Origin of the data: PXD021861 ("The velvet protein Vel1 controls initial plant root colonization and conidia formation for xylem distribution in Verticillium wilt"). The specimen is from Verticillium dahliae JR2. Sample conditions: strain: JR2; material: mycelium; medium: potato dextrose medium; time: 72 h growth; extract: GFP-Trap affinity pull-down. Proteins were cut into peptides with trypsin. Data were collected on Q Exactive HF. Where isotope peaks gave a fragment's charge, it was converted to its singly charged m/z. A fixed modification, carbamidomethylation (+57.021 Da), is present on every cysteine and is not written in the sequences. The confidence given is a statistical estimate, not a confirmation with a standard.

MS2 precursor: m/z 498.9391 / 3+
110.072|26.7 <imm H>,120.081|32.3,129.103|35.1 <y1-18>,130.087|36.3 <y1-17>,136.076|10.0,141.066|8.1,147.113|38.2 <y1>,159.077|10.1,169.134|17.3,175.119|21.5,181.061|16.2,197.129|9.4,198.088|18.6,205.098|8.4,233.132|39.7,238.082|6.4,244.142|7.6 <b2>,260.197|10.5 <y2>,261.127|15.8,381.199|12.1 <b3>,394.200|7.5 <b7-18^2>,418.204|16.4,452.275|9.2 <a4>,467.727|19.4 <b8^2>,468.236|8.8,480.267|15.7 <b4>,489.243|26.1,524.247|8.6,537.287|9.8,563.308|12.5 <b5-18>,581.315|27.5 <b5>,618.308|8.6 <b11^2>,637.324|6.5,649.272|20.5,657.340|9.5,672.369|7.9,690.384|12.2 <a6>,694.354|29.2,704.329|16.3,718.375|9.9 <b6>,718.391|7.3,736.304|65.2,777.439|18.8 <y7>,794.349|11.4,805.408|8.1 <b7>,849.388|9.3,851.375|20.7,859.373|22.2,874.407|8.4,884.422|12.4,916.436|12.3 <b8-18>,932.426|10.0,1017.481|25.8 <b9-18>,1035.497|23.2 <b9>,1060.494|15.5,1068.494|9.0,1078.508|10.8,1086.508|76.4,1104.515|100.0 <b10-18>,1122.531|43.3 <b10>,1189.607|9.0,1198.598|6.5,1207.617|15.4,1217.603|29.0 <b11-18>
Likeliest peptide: SRHVTHSETSLIK (prob. 99%)
Mods: none
Monoisotopic mass: 1493.7950 Da
Error: +0.3 ppm
Share of listed intensity explained: 45%
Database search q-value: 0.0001
Stretches of unproven order: S1-R2